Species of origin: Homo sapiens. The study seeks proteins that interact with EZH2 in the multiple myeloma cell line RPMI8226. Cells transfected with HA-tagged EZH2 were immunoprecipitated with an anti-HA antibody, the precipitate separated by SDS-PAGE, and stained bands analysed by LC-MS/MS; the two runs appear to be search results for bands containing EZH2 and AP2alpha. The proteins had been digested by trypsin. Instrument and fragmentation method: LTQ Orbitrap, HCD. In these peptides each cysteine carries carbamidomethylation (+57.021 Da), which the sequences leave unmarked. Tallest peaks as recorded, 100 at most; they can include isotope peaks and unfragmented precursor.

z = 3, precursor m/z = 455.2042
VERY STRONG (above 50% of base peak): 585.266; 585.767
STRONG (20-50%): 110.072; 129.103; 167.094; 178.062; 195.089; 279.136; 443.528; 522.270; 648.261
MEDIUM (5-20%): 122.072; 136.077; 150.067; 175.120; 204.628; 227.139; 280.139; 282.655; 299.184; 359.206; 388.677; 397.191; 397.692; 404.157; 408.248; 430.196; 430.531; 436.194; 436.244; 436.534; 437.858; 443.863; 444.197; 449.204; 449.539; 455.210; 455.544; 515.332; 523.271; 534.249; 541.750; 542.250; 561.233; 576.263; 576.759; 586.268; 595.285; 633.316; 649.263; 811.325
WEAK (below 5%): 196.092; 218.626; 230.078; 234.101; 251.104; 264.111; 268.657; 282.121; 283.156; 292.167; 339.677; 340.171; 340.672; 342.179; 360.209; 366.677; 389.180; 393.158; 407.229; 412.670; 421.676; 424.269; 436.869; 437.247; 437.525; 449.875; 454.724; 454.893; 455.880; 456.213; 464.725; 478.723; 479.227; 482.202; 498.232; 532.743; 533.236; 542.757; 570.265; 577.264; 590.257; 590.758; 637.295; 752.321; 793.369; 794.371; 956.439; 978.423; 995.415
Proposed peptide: GHSSSRDDYPSR
Certainty: very strong, 99%
Mods: none
Calculated mass: 1362.5913 Da
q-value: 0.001
Measured neutral mass: 1362.591 Da
Termini: one end was not made by the enzyme
Stretches of unproven order: G1-H2, S5-R6, P10-S11
Ion assignments: 585.266 (y10++) | 585.767 (y10++ iso1) | 195.089 (b2+) | 522.270 (y4+) | 110.072 (Imm-H) | 167.094 (a2+) | 541.750 (y9++) | 586.268 (y10++ iso2) | 455.210 (precursor+++) | 136.077 (Imm-Y) | 576.263 (y10-H2O++) | 359.206 (y3+) | 449.204 (precursor-H2O+++) | 175.120 (y1+) | 542.250 (y9++ iso1) | 455.544 (precursor+++ iso1) | 449.539 (precursor-H2O+++ iso1) | 576.759 (y10-H2O++ iso1) | 523.271 (y4+ iso1) | 577.264 (y10-H2O++ iso2) | 421.676 (b8++) | 342.179 (y3-NH3+) | 637.295 (y5+) | 533.236 (y9-NH3++) | 752.321 (y6+) | 455.880 (precursor+++ iso2) | 264.111 (b3-H2O+) | 196.092 (b2+ iso1) | 282.121 (b3+) | 498.232 (y8++) | 412.670 (b8-H2O++) | 532.743 (y9-H2O++) | 360.209 (y3+ iso1) | 456.213 (precursor+++ iso3) | 449.875 (precursor-H2O+++ iso2)